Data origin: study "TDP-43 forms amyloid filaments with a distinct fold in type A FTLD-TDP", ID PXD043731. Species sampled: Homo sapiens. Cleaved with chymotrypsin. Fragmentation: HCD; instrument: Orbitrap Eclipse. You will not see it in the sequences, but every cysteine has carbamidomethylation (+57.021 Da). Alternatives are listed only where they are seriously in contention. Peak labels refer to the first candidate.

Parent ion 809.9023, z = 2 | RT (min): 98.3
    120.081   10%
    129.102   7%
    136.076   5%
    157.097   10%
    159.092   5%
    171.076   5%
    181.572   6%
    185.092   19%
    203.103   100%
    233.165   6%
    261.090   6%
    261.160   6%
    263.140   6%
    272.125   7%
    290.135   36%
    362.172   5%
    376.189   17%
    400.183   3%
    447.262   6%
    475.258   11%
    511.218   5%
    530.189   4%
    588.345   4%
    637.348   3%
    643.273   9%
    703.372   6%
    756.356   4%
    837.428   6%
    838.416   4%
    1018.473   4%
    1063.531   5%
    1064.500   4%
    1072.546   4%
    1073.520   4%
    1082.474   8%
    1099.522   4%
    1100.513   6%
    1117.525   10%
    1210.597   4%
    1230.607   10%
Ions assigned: imm(F) at 120.081 | y2-18 at 185.092 | y2 at 203.103 | a2 at 233.165 | b2 at 261.160 | y3-18 at 272.125 | y3 at 290.135 | int(FDV) at 362.172 | b3 at 376.189 | int(DGNI) at 400.183 | a4 at 447.262 | b4 at 475.258 | b5 at 588.345 | b6 at 703.372 | b10-18 at 1099.522 | b10-17 at 1100.513 | b10 at 1117.525 | b11 at 1230.607
First choice: IFDVLDQDGNIVSPS, near certain, 99%
Molecular formula: C71H111N17O26; Precursor mass error: +0.9 ppm; Intensity explained: 70%; Backbone bonds with an ion: 9 of 14; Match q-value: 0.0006; Protein match: Carnitine O-palmitoyltransferase 2, mitochondrial (CPT2, P23786); Location: 253-267; Taxon: Homo sapiens; Precursor neutral mass: 1617.790 Da; Residues whose order the peaks leave open: I1-F2, Q7-N10, P14-S15